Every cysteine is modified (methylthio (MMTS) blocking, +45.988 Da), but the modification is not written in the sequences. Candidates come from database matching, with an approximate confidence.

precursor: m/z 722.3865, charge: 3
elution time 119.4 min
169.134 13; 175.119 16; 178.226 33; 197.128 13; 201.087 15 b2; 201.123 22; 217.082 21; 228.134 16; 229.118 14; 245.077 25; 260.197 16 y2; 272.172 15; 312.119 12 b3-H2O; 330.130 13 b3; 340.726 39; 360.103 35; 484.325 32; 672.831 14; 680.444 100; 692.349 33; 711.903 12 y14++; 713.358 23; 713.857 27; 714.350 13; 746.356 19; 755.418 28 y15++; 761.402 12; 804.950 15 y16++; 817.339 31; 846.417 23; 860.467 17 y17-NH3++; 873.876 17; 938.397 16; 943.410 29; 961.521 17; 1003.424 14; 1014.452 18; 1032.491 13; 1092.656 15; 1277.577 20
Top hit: EAEVQVSAATSPHSGLLLDLK
Chance of being right: 90%
Elemental formula: C94H157N25O33
Monoisotopic mass: 2164.1376 Da
Error: +0.0 ppm
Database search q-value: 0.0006
Protein: Zinc finger protein 106 (Znf106, O88466)
Location: 667-687
Species: Mus musculus
Neutral mass: 2164.138 Da
Order not fixed by the main ion series: E1-A2, V4-Q5, A8-D19, L20-K21

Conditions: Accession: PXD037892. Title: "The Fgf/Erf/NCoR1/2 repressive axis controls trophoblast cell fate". The sample was prepared from Mus musculus. Experimental condition: strain: TSGFP trophoblast stem cell line; material: trophoblast stem cells; genotype: Tbl1x-3xFlag overexpression; treatment: PD0325901; dose: 3 µM; extract: anti-FLAG co-immunoprecipitation of nuclear extract, on-bead digest; method: Orbitrap Fusion Lumos. The sample was digested using trypsin. The data were collected using HCD fragmentation.